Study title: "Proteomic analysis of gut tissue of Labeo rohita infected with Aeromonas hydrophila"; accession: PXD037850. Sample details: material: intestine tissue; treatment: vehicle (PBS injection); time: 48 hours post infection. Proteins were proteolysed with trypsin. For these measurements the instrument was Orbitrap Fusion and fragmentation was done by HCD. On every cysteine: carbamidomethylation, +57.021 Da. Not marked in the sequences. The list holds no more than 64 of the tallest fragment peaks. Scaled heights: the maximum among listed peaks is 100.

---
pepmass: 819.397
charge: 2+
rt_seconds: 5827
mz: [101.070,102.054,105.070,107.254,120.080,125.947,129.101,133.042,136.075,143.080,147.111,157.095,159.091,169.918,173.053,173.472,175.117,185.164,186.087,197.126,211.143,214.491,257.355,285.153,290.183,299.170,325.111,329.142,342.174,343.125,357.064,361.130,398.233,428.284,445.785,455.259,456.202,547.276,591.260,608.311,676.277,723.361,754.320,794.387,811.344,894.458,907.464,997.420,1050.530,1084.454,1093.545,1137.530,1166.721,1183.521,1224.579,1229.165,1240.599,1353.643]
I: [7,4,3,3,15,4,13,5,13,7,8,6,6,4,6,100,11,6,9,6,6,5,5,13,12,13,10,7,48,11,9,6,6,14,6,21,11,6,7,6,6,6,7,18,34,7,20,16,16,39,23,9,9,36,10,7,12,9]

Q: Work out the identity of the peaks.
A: 101.07 [Q immonium], 129.10 [a1], 133.04 [C(cam) immonium], 136.08 [Y immonium], 157.10 [b1], 159.09 [W immonium], 175.12 [y1], 285.15 [b2], 299.17 [QGI internal], 342.17 [b3], 398.23 [QGIV internal], 455.26 [b4], 591.26 [y5], 754.32 [y6], 811.34 [y7], 997.42 [y8], 1084.45 [y9], 1183.52 [y10], 1353.64 [y12]

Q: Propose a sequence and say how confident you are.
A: {"(carb)-LQGIVSWGYGCAQR": "highly likely"}

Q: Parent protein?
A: trypsin (H4Q32_017606, A0ABQ8LX86), residues 576 to 589 (shared; other genes: 1).